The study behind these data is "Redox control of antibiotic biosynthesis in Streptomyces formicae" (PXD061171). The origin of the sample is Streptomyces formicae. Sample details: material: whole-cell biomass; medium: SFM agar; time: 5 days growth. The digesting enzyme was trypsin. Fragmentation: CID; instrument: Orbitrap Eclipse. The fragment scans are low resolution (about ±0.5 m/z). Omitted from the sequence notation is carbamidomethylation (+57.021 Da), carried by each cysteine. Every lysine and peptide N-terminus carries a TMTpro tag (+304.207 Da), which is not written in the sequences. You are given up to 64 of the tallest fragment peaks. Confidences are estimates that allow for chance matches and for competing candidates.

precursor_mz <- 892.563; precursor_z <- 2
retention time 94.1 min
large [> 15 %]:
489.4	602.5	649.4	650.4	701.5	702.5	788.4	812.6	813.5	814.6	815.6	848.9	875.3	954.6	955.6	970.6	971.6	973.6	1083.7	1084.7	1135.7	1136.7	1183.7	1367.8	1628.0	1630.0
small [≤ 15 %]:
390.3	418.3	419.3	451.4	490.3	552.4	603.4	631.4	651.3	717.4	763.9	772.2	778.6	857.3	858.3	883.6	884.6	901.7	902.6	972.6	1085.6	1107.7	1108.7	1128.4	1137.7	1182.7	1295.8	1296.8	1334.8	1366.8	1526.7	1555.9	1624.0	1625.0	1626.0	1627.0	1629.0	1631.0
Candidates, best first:
1) LALVLSAYPTK: 0.50
2) IALVLSAYPTK: 0.50
Measured neutral mass: 1783.111 Da
What each peak is (first sequence): 451.4 = y1+ +K, 552.4 = y2+ +T, 649.4 = y3+ +P, 812.6 = y4+ +Y, 970.6 = y6+ +SA, 1083.7 = y7+ +L, 1182.7 = y8+ +V, 1295.8 = y9+ +L, 1366.8 = y10+ +A, 418.3 = b1+ +L, 489.4 = b2+ +A, 602.5 = b3+ +L, 701.5 = b4+ +V, 901.7 = b6+ +LS, 1135.7 = b8+ +AY, 631.4 = y3-H2O+, 954.6 = b7-H2O+, 390.3 = a1+, 1107.7 = a8+, 419.3 = b1+ iso1, 490.3 = b2+ iso1, 603.4 = b3+ iso1, 650.4 = y3+ iso1